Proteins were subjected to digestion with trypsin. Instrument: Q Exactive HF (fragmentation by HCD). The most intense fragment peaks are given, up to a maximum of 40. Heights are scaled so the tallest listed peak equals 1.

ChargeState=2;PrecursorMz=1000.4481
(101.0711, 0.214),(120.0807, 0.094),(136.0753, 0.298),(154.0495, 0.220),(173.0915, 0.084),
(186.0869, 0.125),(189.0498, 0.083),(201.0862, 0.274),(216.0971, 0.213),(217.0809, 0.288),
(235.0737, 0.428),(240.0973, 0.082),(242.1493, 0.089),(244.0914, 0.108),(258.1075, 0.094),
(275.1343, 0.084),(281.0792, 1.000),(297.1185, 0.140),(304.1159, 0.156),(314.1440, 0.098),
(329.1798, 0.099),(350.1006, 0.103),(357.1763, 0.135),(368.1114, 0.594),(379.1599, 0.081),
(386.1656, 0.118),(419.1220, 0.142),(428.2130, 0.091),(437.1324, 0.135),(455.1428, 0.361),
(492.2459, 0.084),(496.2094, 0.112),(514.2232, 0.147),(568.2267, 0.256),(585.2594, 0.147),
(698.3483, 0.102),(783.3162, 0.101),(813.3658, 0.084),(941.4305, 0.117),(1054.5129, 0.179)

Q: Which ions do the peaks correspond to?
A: y2 281.0792, y3 368.1114, y4 455.1428, y5 568.2267, y7 783.3162, b2 201.0862, b3 258.1075, b4 386.1656, b5 514.2232, b6 585.2594, b7 698.3483, b8 813.3658, b9 941.4305, b10 1054.5129, y2-CH4SO 217.0809, y3-H2O 350.1006, y4-H2O 437.1324, b3-H2O 240.0973, b5-H2O 496.2094, a2 173.0915, internal GQ 186.0869, internal SQ 216.0971, internal SM[Oxidation] 235.0737, internal QL 242.1493, internal DQ 244.0914, internal GQQ 314.1440, internal SQL 329.1798, internal LDQ 357.1763, internal YSQ 379.1599, internal QALD 428.2130, internal QLYS 492.2459, imm Q 101.0711, imm Y 136.0753

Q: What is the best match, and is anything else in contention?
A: AEGQQALDQLYSQLSSM[Oxidation]D 99%

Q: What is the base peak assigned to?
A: The peak at m/z 281.0792 comes from y2, that is, the last 2 residues (MD), charge 1+.

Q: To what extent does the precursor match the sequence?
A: The computed m/z is 1000.4493; the error is therefore -1.2 ppm.

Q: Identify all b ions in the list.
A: b2, b3, b4, b5, b6, b7, b8, b9 and b10.